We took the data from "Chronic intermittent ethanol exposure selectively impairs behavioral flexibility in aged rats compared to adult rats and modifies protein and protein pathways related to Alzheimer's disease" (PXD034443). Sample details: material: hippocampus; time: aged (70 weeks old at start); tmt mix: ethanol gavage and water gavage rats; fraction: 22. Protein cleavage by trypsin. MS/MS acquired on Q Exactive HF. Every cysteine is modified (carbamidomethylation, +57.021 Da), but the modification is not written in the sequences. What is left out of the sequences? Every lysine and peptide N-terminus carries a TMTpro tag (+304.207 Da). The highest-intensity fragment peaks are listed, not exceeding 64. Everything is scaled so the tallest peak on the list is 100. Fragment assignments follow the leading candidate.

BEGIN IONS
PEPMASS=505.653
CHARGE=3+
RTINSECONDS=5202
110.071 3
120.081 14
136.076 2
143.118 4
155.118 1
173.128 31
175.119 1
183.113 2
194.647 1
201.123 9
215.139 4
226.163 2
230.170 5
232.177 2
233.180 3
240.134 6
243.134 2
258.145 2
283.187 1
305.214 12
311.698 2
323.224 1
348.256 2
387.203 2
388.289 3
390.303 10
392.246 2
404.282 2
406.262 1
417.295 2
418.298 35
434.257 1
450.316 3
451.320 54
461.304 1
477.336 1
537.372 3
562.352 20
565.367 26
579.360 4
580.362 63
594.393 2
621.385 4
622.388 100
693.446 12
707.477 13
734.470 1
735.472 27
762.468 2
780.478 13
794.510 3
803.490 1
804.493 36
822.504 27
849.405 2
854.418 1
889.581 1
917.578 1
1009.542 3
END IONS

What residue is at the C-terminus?
Lysine [K].

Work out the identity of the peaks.
451.320	y1
226.163	y1^2+
580.362	y2
693.446	y3
780.478	y4
418.298	b1
565.367	b2
622.388	b3
735.472	b4
822.504	b5
562.352	y2-H2O
762.468	y4-H2O
804.493	b5-H2O
917.578	b6-H2O
390.303	a1
537.372	a2
594.393	a3
707.477	a4
794.510	a5
173.128	int. IS-CO
183.113	int. IS-H2O
201.123	int. IS
215.139	int. LE-CO
240.134	int. GIS-H2O
243.134	int. LE
258.145	int. GIS
120.081	imm(F)
305.214	intact tag

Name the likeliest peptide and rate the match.
LFGISLEK
Certainty: 99%

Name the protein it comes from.
thioredoxin-disulfide reductase (NADPH) (Txnrd3, A0A0G2K0G3), residues 354 to 361 (shared; other genes: 1).

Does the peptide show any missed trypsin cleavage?
Count: 0.

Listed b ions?
b1, b2, b3, b4 and b5.